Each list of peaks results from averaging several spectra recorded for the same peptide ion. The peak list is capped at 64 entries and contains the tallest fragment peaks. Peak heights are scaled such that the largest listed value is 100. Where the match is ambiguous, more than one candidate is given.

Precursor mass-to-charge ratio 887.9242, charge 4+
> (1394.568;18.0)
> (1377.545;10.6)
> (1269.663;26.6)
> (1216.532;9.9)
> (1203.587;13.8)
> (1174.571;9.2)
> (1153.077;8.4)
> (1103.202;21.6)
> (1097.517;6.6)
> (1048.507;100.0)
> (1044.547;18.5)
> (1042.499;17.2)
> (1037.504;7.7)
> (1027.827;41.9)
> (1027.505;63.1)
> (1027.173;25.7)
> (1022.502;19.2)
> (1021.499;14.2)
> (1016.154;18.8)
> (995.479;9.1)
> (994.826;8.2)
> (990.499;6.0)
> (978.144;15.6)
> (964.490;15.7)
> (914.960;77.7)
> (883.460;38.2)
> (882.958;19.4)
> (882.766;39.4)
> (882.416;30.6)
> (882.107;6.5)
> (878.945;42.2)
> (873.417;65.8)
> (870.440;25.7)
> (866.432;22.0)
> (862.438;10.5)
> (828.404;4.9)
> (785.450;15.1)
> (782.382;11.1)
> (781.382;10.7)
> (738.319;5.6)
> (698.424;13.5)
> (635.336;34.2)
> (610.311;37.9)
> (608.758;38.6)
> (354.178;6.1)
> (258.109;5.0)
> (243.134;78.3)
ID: EIYPN[Deamidated]GTETHTYVDVPGLSTM[Oxidation]LEGASRPGHFR (confidence 90%)
Theoretical neutral mass: 3547.6678 Da; Share of listed intensity explained: 40%; Bond coverage: 10 of 31; Species: Escherichia coli; Stretches of unproven order: E1-I2, N5-E8, T9-H10, Y12-D14, G17-L18, S19-R32
Peak annotations:
> (1394.568;18.0) (?)
> (1377.545;10.6) (?)
> (1269.663;26.6) (?)
> (1216.532;9.9) (?)
> (1203.587;13.8) (y22 2+)
> (1174.571;9.2) (?)
> (1153.077;8.4) (y21 2+)
> (1103.202;21.6) (?)
> (1097.517;6.6) (?)
> (1048.507;100.0) (y29 3+)
> (1044.547;18.5) (?)
> (1042.499;17.2) (?)
> (1037.504;7.7) (?)
> (1027.827;41.9) (?)
> (1027.505;63.1) (?)
> (1027.173;25.7) (?)
> (1022.502;19.2) (?)
> (1021.499;14.2) (?)
> (1016.154;18.8) (y28 3+)
> (995.479;9.1) (?)
> (994.826;8.2) (?)
> (990.499;6.0) (?)
> (978.144;15.6) (?)
> (964.490;15.7) (y18 2+)
> (914.960;77.7) (y17 2+)
> (883.460;38.2) (y17-CH4SO 2+ 13C)
> (882.958;19.4) (y17-CH4SO 2+)
> (882.766;39.4) (?)
> (882.416;30.6) (?)
> (882.107;6.5) (y24 3+)
> (878.945;42.2) (?)
> (873.417;65.8) (?)
> (870.440;25.7) (?)
> (866.432;22.0) (y16 2+)
> (862.438;10.5) (?)
> (828.404;4.9) (?)
> (785.450;15.1) (?)
> (782.382;11.1) (?)
> (781.382;10.7) (y14 2+)
> (738.319;5.6) (?)
> (698.424;13.5) (?)
> (635.336;34.2) (?)
> (610.311;37.9) (y17 3+)
> (608.758;38.6) (?)
> (354.178;6.1) (?)
> (258.109;5.0) (internal EGA)
> (243.134;78.3) (b2)

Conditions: Material from Escherichia coli was analysed. MS/MS fragmentation: HCD.